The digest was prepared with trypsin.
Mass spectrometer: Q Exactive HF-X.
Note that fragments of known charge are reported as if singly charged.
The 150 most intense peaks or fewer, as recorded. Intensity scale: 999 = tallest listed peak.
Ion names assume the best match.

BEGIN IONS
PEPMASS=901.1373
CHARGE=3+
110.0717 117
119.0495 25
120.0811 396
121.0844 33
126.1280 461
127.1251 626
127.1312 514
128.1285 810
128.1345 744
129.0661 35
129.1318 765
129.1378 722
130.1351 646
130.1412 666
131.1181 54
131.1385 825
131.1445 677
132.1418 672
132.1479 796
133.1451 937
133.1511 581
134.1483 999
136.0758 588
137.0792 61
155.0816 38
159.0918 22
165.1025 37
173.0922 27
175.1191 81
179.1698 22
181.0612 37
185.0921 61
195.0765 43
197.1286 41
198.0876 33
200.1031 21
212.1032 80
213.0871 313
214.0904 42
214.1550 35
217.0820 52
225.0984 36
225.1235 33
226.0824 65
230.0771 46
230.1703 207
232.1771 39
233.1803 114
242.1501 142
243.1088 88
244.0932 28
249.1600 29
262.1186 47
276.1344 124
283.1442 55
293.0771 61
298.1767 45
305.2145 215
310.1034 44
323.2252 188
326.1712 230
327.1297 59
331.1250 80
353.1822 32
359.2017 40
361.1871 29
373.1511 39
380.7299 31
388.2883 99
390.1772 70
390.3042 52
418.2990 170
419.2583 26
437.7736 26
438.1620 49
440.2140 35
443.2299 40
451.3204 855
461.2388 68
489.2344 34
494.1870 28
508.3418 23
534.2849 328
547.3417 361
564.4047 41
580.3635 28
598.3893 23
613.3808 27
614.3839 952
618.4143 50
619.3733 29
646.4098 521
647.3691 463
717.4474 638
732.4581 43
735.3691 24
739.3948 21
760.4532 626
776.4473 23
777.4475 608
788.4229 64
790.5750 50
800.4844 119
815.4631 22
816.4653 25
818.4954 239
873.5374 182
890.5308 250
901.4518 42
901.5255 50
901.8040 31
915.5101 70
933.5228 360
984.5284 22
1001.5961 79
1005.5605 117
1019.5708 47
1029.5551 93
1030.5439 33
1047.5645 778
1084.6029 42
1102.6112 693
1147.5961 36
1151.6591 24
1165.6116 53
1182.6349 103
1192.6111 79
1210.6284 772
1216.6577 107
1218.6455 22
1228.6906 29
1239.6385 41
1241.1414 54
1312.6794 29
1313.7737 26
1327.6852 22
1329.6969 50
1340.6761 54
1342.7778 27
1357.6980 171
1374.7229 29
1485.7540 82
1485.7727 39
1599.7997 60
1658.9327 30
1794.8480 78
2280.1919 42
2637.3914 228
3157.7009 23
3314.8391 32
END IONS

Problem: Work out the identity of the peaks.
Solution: 451.3204 [y1 +K(+304.21)]; 614.3839 [y2 +Y]; 777.4475 [y3 +Y]; 890.5308 [y4 +L]; 1005.5605 [y5 +D]; 1102.6112 [y6 +P]; 1216.6577 [y7 +N]; 418.2990 [b1 +(+304.21)-L]; 547.3417 [b2 +E]; 646.4098 [b3 +V]; 717.4474 [b4 +A]; 818.4954 [b5 +T]; 933.5228 [b6 +D]; 1047.5645 [b7 +N]; 1210.6284 [b8 +Y]; 1357.6980 [b9 +F]; 1485.7540 [b10 +Q]; 1599.7997 [b11 +N]; 1084.6029 [y6-H2O]; 1327.6852 [y8-NH3]; 800.4844 [b5-H2O]; 915.5101 [b6-H2O]; 1029.5551 [b7-H2O]; 1030.5439 [b7-NH3]; 1192.6111 [b8-H2O]; 1340.6761 [b9-NH3]; 1794.8480 [b13-NH3]; 390.3042 [a1]; 618.4143 [a3]; 1019.5708 [a7]; 1182.6349 [a8]; 1329.6969 [a9]; 155.0816 [internal AT-H2O]; 173.0922 [internal AT]; 185.0921 [internal PD-CO]; 212.1032 [internal NP]; 213.0871 [internal PD]; 217.0820 [internal TD]; 230.0771 [internal DN]; 243.1088 [internal QN]; 276.1344 [internal FQ]; 326.1712 [internal PDL]; 327.1297 [internal YY]; 331.1250 [internal TDN]; 390.1772 [internal FQN]; 440.2140 [internal LYY]; 489.2344 [internal PDLY]; 494.1870 [internal TDNY]; 120.0811 [Imm-F]; 136.0758 [Imm-Y]; 305.2145 [cleaved tag]; 126.1280 [reporter]; 127.1251 [reporter]; 127.1312 [reporter]; 128.1285 [reporter]; 128.1345 [reporter]; 129.1318 [reporter]; 129.1378 [reporter]; 130.1351 [reporter]; 130.1412 [reporter]; 131.1385 [reporter]; 131.1445 [reporter]; 132.1418 [reporter]; 132.1479 [reporter]; 133.1451 [reporter]; 133.1511 [reporter]; 134.1483 [reporter]; 121.0844 [Imm-F isotope]; 137.0792 [Imm-Y isotope]; 214.0904 [internal PD isotope]

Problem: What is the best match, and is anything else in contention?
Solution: (+304.21)-LEVATDNYFQNPDLYYK(+304.21)
How sure: near certain

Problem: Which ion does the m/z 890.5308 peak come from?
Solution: The ion at m/z 890.5308 is y4, corresponding to the last 4 residues (LYYK), charge 1+.

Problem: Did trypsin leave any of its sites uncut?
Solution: Zero missed sites.